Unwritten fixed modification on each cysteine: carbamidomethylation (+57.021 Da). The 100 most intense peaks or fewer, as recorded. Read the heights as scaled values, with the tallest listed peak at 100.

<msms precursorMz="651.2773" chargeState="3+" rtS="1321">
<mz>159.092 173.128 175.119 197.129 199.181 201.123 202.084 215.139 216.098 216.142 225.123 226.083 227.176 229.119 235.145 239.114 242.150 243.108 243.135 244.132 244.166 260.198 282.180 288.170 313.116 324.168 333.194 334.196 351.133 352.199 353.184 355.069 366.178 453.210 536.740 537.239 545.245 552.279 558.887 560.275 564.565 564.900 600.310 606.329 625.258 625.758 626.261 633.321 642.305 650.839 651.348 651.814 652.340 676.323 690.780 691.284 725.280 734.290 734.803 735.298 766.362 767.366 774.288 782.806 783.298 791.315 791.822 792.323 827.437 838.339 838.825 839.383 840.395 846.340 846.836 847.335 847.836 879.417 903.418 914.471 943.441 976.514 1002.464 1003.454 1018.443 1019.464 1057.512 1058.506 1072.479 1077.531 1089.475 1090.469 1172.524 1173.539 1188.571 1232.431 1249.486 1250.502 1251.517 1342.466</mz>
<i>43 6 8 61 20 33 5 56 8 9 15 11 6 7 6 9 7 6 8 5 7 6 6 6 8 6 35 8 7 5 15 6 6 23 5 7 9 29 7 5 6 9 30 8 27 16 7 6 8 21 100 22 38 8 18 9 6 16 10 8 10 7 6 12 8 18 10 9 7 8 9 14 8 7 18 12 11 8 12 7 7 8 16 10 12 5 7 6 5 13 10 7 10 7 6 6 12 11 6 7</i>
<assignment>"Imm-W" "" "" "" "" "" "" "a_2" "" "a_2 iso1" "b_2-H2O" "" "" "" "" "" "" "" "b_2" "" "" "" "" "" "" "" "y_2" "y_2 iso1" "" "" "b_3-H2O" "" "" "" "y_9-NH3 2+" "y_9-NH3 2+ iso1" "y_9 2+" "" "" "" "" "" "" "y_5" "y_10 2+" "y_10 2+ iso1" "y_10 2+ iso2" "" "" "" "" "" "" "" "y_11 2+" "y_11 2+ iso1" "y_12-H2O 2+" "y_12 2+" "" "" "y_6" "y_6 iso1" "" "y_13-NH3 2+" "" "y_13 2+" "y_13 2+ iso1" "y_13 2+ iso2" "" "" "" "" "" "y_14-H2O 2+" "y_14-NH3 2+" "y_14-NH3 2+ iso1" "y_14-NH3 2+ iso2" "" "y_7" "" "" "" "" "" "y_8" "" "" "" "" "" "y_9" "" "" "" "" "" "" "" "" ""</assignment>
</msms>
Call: ELQNSMCADHCSSVWK
P(correct): 99%
PTMs: only the fixed ones; Observed mass: 1950.810 Da; Residues the ladder does not order: E1-L2, S12-V14, W15-K16

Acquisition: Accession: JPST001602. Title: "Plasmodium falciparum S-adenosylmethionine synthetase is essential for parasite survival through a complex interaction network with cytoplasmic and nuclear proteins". Recorded for this sample: organism: Plasmodium falciparum; strain: NF54; extract: streptavidin pull-down of biotinylated proteins; method: nanoLC-MS/MS Orbitrap Exploris 480 DDA positive mode. Protease for the digest: trypsin. Ions fragmented via HCD.